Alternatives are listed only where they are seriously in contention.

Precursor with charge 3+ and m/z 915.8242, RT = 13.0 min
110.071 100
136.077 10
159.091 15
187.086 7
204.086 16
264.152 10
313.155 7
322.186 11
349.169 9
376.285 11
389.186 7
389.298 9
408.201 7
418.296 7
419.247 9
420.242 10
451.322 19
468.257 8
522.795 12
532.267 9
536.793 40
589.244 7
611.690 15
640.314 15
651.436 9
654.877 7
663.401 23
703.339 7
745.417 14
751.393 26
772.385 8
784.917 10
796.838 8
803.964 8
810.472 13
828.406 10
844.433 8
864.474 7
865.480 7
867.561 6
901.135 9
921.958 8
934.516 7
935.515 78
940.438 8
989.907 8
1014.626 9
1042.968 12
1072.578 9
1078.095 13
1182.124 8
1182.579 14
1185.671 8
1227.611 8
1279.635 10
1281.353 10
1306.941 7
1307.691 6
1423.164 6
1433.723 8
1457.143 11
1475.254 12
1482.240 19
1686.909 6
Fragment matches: immonium H at 110.07 | b6 at 935.52 | b7++ at 536.79 | b4 at 751.39 | y3 at 663.40 | y1 at 451.32 | y8++ at 640.31 | y7 at 1182.58 | y4 at 810.47 | int. IAH at 322.19 | b1 at 420.24 | y8 at 1279.64 | b7 at 1072.58 | b8 at 1185.67 | y11-NH3++ at 772.39 | b5 iso1 at 865.48 | b5 at 864.47
Putative peptide: (+304.21)-DSPFIAHILPAPPDC(+57.02)FPDK(+304.21) (prob. 99%)
Mods: a TMTpro tag on the N-terminus, carbamidomethylation on C15 and a TMTpro tag on K19 | Elemental formula: C115[13C]14H195N25[15N]4O34S | Calculated mass: 2744.4493 Da | Mass error: +0.5 ppm | Bonds covered: 11 of 18 | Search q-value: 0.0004 | Source protein: Filamin-C (FLNC, Q14315) | Residues: 651-669 | Organism: Homo sapiens

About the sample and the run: The sample derives from Homo sapiens. Sample conditions: run type: fraction series; material: spinal cord tissue; extract: high-pH reversed-phase peptide fraction; fraction: 05. Cleavage enzyme: trypsin. The fragmentation method was HCD, and the measurements were made on Orbitrap Astral.